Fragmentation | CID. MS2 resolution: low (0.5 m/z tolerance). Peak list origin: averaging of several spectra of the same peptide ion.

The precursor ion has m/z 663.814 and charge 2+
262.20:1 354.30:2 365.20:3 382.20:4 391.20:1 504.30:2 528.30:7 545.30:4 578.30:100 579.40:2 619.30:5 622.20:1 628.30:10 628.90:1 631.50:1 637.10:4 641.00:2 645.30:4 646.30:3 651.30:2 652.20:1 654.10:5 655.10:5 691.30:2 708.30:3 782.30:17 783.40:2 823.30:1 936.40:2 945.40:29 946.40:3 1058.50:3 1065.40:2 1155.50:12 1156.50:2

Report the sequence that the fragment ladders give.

With a charge of 2+, the precursor at m/z 663.814 amounts to 1325.613 Da as a neutral molecule.

y ions in order from the C-terminus, measured from water plus a proton (19.018):
y2 262.20: +243.18 = a gap that fits D + K/Q, or E + N, or G + W, or R + S (order open)
y3 391.20: +129.00 = E
y4 504.30: +113.10 = L/I
y5 619.30: +115.00 = D
y6 782.30: +163.00 = Y
y7 945.40: +163.10 = Y
y8 1058.50: +113.10 = L/I
y9 1155.50: +97.00 = P
Delta (MH+ - last y): 171.12 = a gap that fits G + N (order open)

With a proton (1.007) as the starting point, the b ladder from the N-terminus reads:
b? 382.20: +381.19 = an open gap
b? 545.30: +163.10 = Y
b? 708.30: +163.00 = Y
b? 823.30: +115.00 = D
b? 936.40: +113.10 = L/I
b? 1065.40: +129.00 = E
Final b -> MH+ less water: 243.21 = a gap that fits D + K/Q, or E + N, or G + W, or R + S (order open)

Putting the steps together: [gap 171.12]PLYYDLE[gap 243.18]. This is not a full sequence. L stands for leucine or isoleucine, which have the same mass.

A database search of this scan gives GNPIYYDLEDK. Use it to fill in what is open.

The gap of 171.12 is GN, calculated 171.064.
The gap of 243.18 is DK, calculated 243.122.
Peptide mass: 1325.614 Da (calculated).

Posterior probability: 99%
Assignments: 262.20 is y2 | 391.20 is y3 | 504.30 is y4 | 619.30 is y5 | 782.30 is y6 | 945.40 is y7 | 1058.50 is y8 | 1155.50 is y9 | 578.30 is y9^2+ | 382.20 is b4 | 545.30 is b5 | 708.30 is b6 | 823.30 is b7 | 936.40 is b8 | 1065.40 is b9 | 365.20 is b4-17 | 528.30 is b5-17 | 691.30 is b6-17 | 354.30 is a4 | 783.40 is y6 M+1 | 946.40 is y7 M+1 | 1156.50 is y9 M+1